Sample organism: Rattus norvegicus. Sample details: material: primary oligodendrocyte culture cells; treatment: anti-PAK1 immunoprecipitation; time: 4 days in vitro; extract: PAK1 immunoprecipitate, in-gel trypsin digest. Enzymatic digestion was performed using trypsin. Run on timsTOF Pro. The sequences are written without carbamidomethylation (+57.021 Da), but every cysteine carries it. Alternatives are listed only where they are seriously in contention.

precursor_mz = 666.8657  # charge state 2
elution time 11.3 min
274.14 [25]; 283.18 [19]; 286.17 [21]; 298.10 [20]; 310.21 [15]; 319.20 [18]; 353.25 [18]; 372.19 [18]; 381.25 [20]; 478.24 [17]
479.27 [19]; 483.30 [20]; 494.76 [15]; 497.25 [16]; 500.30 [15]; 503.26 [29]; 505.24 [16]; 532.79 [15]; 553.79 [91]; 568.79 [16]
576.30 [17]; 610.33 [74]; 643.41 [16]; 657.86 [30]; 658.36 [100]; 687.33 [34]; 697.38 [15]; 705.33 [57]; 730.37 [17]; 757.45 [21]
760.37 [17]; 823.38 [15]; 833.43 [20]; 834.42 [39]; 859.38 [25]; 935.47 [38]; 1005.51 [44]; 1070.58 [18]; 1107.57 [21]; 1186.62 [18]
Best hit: LLTATKEDAAATK, secure, 99%
PTMs: none
Chemical formula: C57H101N15O21
Theoretical neutral mass: 1331.7296 Da
Bond coverage: 8 of 12
Precursor neutral mass: 1331.717 Da
Residues whose order the peaks leave open: A4-T5, D8-A10, A11-T12
Matched peaks: 286.17 int(LTA), 310.21 b3-H2O, 319.20 y3, 381.25 b4-H2O, 494.76 y10-NH3++, 500.30 b5, 503.26 y10++, 553.79 y11++, 576.30 y6, 610.33 y12++, 657.86 precursor-H2O++, 658.36 precursor-NH3++, 687.33 y7-H2O, 705.33 y7, 757.45 b7, 833.43 y8, 1005.51 y10, 1186.62 b12